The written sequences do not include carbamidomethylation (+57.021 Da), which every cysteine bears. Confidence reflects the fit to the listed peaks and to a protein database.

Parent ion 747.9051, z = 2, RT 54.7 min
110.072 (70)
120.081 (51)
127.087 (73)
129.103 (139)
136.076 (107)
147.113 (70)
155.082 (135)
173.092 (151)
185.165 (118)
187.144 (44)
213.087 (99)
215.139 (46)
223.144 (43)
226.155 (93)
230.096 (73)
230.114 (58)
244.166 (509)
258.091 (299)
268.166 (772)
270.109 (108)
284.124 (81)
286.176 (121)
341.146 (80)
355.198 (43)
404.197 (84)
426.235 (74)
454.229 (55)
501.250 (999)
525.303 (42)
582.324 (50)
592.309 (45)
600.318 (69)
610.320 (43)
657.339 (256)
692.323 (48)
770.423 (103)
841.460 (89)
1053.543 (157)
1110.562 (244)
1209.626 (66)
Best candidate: ATLVGPDALGVPCPK - 99%
Molecular formula: C66H111N17O20S | Mass error: +3.0 ppm | Bond coverage: 12 of 14 | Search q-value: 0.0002 | Protein: Procollagen C-endopeptidase enhancer (PCOLCE, F6WZ69) | Location: 363-377 | Organism: Equus caballus
Annotated peaks: y1-H2O = 129.103 | y1 = 147.113 | b2-H2O = 155.082 | b2 = 173.092 | int TL-CO = 187.144 | int PD = 213.087 | int TL = 215.139 | y2-H2O = 226.155 | int PC-CO = 230.096 | y2 = 244.166 | int PC = 258.091 | b3-H2O = 268.166 | int GPD = 270.109 | int PDA = 284.124 | b3 = 286.176 | int GPDA = 341.146 | y3 = 404.197 | int PDALG = 454.229 | y4 = 501.250 | y5 = 600.318 | y6 = 657.339 | y7 = 770.423 | y8 = 841.460 | y10 = 1053.543 | y11 = 1110.562 | y12 = 1209.626

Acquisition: Organism: Equus caballus. Sample details: material: synovial fluid; extract: ProteoMiner depleted. For digestion, trypsin was used. For these measurements the instrument was Q Exactive.